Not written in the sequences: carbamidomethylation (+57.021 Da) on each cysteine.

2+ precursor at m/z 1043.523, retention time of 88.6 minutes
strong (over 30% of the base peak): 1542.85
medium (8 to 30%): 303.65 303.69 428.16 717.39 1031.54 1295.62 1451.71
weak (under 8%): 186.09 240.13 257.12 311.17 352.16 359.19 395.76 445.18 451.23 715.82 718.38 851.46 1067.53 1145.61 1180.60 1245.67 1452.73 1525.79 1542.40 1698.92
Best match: GSITFEGVDITDKSNDIFK [high]
Mods: none | Elemental formula: C92H144N22O33 | Calculated monoisotopic mass: 2085.0266 Da | Backbone bonds with an ion: 5 of 18 | Organism: Streptococcus mutans | Order taken from the database: G1-T4, F5-V8, T11-D12, K13-K19
Ion assignments: 240.13 = b3-H2O | 359.19 = b4 | 851.46 = y7 | 1067.53 = y9 | 1180.60 = y10 | 1295.62 = y11

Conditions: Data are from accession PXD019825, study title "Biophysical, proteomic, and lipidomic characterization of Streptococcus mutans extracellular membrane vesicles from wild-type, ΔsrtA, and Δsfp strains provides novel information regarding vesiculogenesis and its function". Source species: Streptococcus mutans serotype C. Conditions of this sample: material: cytoplasmic membrane; medium: Terleckyj defined medium; genotype: wild type. Protease for the digest: trypsin. MS instrument: Q Exactive HF.